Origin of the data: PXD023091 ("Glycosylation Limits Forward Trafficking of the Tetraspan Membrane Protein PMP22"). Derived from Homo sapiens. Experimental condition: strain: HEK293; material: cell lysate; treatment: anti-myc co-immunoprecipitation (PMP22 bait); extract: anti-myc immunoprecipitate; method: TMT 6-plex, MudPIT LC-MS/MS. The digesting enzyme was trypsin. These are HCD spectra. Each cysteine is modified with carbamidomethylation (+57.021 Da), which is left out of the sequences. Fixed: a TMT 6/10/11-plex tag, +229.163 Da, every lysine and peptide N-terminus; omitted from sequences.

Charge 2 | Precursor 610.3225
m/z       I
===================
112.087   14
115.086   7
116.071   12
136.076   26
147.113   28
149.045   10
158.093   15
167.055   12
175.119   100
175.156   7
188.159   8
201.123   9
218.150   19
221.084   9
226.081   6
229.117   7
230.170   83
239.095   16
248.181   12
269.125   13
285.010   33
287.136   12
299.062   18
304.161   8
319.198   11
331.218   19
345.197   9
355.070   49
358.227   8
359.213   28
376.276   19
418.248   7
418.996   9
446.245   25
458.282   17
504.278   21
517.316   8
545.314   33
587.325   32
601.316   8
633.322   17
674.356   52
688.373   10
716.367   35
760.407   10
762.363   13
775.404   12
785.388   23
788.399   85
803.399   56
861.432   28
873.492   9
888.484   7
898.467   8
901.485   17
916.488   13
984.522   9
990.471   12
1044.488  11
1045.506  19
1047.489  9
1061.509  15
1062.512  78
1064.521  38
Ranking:
1. EVEESLER | almost certain
Modifications: only the fixed ones; Precursor error: +0.8 ppm; Bonds covered: 7 of 7; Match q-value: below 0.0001; Source protein: E3 ubiquitin-protein transferase MAEA (MAEA, Q7L5Y9); Protein positions: 165-172; Protein's organism: Homo sapiens; Observed mass: 1218.630 Da; Order not fixed by the main ion series: none
Marked peaks:
112.09: Imm-R-NH3
158.09: y1-NH3
175.12: y1
230.17: intact tag
287.14: y2-NH3
304.16: y2
331.22: a1
359.21: b1
458.28: b2
504.28: y4
587.33: b3
601.32: precursor-H2O 2+
633.32: y5
688.37: a4
716.37: b4
762.36: y6
775.40: a5
785.39: b5-H2O
803.40: b5
861.43: y7
888.48: a6
898.47: b6-H2O
916.49: b6